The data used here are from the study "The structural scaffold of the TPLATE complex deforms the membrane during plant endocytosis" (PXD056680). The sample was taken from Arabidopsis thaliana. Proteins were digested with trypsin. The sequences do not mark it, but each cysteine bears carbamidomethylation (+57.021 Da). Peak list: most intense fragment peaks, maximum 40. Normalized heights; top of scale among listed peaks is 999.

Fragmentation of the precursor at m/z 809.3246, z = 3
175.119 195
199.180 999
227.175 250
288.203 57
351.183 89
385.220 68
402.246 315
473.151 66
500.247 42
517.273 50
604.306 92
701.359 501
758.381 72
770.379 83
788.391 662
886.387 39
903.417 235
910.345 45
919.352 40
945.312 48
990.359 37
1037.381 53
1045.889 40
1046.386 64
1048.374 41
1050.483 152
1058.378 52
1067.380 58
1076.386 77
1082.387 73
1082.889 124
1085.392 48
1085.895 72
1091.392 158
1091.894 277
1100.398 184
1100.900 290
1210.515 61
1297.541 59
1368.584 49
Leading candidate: LISDCSSEIASCFDSPSDNLR and an iron(III) ion in place of three protons (+52.911 Da), position not fixed by the fragments
Confidence: highly likely
Precursor neutral mass: 2424.952 Da
Peak labels:
175.119 195 y1+
199.180 999 a2+
227.175 250 b2+
288.203 57 y2+
351.183 89 y6++
385.220 68 y3-NH3+
402.246 315 y3+
473.151 66 ?
500.247 42 y4-NH3+
517.273 50 y4+
604.306 92 y5+
701.359 501 y6+
758.381 72 ?
770.379 83 y7-H2O+
788.391 662 y7+
886.387 39 y8-NH3+
903.417 235 y8+
910.345 45 y16-H2O++
919.352 40 y16++
945.312 48 ?
990.359 37 y17-H2O++
1037.381 53 ?
1045.889 40 ?
1046.386 64 ?
1048.374 41 ?
1050.483 152 y9+
1058.378 52 b9+
1067.380 58 ?
1076.386 77 ?
1082.387 73 ?
1082.889 124 ?
1085.392 48 ?
1085.895 72 ?
1091.392 158 y19-H2O++
1091.894 277 y19-H2O++ M+1
1100.398 184 y19++
1100.900 290 y19++ M+1
1210.515 61 y10+
1297.541 59 y11+
1368.584 49 y12+